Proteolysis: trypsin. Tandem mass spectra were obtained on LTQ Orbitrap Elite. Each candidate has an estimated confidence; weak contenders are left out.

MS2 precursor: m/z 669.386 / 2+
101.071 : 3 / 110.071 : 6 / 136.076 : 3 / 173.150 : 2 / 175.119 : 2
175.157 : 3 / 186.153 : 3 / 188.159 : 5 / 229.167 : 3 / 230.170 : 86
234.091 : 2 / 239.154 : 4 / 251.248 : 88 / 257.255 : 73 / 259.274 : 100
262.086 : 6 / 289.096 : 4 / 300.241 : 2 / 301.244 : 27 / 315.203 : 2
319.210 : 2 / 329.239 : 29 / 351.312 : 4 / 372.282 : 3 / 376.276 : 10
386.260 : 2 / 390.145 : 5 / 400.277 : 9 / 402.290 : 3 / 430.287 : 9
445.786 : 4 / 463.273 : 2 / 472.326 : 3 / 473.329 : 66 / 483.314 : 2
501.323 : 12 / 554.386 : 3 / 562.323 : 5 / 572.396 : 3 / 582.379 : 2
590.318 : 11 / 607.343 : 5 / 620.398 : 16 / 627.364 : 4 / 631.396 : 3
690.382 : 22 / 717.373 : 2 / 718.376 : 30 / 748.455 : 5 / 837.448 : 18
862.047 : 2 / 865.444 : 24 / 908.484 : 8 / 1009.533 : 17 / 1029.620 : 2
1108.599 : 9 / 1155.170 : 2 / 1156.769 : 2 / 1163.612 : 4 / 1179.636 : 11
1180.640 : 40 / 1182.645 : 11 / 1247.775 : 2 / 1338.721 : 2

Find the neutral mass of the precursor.
Neutral mass = 2 × (m/z − 1.00728) = 1336.757 Da.

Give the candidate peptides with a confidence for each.
[TMT6plex]-VTC[Carbamidomethyl]QFPK[TMT6plex]
Posterior probability: 99%

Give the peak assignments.
| m/z | ion |
|---|---|
| 101.07 | imm. Q |
| 230.17 | whole tag |
| 301.24 | a1 |
| 329.24 | b1 |
| 376.28 | y1 |
| 390.15 | internal TC[Carbamidomethyl]Q |
| 402.29 | a2 |
| 430.29 | b2 |
| 473.33 | y2 |
| 562.32 | a3 |
| 590.32 | b3 |
| 620.40 | y3 |
| 690.38 | a4 |
| 718.38 | b4 |
| 748.46 | y4 |
| 837.45 | a5 |
| 865.44 | b5 |
| 908.48 | y5 |
| 1009.53 | y6 |

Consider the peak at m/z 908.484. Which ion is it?
The ion y5 accounts for m/z 908.484: the last 5 residues (CQFPK), charge 1+.

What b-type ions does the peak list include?
b1, b2, b3, b4 and b5.

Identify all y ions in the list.
y1, y2, y3, y4, y5 and y6.